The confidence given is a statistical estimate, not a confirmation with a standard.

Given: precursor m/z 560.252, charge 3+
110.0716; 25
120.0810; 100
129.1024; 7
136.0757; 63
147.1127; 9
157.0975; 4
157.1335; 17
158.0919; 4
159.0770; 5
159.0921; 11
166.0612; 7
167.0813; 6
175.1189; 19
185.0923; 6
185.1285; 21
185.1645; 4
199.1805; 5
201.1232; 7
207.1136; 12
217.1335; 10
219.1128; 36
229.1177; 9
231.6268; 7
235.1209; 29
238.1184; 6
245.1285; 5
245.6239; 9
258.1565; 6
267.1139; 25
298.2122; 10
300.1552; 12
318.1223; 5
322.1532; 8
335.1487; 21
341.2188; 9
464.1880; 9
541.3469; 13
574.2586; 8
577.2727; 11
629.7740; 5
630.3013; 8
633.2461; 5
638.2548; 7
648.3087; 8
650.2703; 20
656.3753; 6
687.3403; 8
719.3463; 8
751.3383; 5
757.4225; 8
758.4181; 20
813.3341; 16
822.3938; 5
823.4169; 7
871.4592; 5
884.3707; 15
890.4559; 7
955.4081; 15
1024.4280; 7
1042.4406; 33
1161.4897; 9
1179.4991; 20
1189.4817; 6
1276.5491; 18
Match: FPSAPHSAAYWEC[Carbamidomethyl]R 99%
PTMs: carbamidomethylation on C13 | Chemical formula: C76H103N21O21S | Monoisotopic mass: 1677.7358 Da | Backbone bonds with an ion: 11 of 13 | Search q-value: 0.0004 | Residues the ladder does not order: F1-P2, S3-A4
Annotation: 175.12 = y1 | 335.15 = y2 | 464.19 = y3 | 650.27 = y4 | 813.33 = y5 | 884.37 = y6 | 955.41 = y7 | 1042.44 = y8 | 1179.50 = y9 | 1276.55 = y10 | 245.13 = b2 | 158.09 = y1-NH3 | 318.12 = y2-NH3 | 633.25 = y4-NH3 | 1024.43 = y8-H2O | 1161.49 = y9-H2O | 629.77 = y10-H2O 2+ | 217.13 = a2 | 157.10 = int. PS-CO | 159.08 = int. SA | 167.08 = int. PS-H2O | 185.09 = int. PS | 235.12 = int. PH | 322.15 = int. PHS | 577.27 = int. PSAPHS | 110.07 = immonium H | 120.08 = immonium F | 136.08 = immonium Y | 159.09 = immonium W

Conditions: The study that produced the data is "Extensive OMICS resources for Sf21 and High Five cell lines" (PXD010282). The study covers Spodoptera frugiperda and Trichoplusia ni. Recorded for this sample: strain: Sf21; material: cells; extract: tryptic peptides, high pH reversed-phase prefractionated; method: MaxQuant Andromeda peak list, HCD FTMS. The digesting enzyme was trypsin. Charge deconvolution was applied to those fragments whose charge was readable.